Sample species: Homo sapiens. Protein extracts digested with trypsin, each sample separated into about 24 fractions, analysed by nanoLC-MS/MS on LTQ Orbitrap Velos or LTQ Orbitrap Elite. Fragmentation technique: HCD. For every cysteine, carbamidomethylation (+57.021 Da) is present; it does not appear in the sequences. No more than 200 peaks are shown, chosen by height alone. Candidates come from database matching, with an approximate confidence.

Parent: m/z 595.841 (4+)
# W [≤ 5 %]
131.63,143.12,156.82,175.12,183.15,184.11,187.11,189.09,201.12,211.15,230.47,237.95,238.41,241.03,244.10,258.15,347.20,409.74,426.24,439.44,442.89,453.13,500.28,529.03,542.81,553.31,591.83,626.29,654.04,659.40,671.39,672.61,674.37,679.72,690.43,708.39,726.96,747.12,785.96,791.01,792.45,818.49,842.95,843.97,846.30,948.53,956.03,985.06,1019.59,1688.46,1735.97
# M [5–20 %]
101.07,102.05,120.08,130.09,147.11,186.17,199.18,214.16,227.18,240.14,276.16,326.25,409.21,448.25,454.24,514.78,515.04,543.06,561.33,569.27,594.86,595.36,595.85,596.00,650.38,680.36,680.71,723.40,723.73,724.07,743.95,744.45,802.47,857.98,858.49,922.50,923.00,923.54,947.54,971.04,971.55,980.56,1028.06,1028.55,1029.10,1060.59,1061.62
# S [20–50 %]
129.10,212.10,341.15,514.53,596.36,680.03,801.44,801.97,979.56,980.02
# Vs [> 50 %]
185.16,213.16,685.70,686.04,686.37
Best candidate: VLLPNEIDGLQKLEEKLTAEK - confident, 99%
Elemental formula: C106H182N26O35
Monoisotopic mass: 2379.3261 Da
Bonds covered: 12 of 20
Measured neutral mass: 2379.335 Da
Order not fixed by the main ion series: V1-L2, P4-N5, D8-K12, L13-E14, E15-K16
Ions assigned:
- y1, 147.11
- y2, 276.16
- y3, 347.20
- y4, 448.25
- y5, 561.33
- y7^2, 409.74
- y9, 1060.59
- y14^2, 801.44
- y15^2, 857.98
- y16^2, 922.50
- y18^2, 1028.06
- y18^3, 685.70
- y18^4, 514.53
- y19^3, 723.40
- b2, 213.16
- b3, 326.25
- y1-H2O, 129.10
- y1-NH3, 130.09
- y2-H2O, 258.15
- y14-H2O^2, 792.45
- a2, 185.16
- LP-CO internal, 183.15
- PN-CO internal, 184.11
- LL-CO internal, 199.18
- LP internal, 211.15
- PN internal, 212.10
- LL internal, 227.18
- NE internal, 244.10
- PNE internal, 341.15
- Imm-Q, 101.07
- Imm-E, 102.05
- a2 M+1, 186.17
- b2 M+1, 214.16
- y18^4 M+1, 514.78
- y18^3 M+1, 686.04
- y18^3 M+2, 686.37
- y19^3 M+1, 723.73
- y15^2 M+1, 858.49
- y16^2 M+1, 923.00
- y18^2 M+1, 1028.55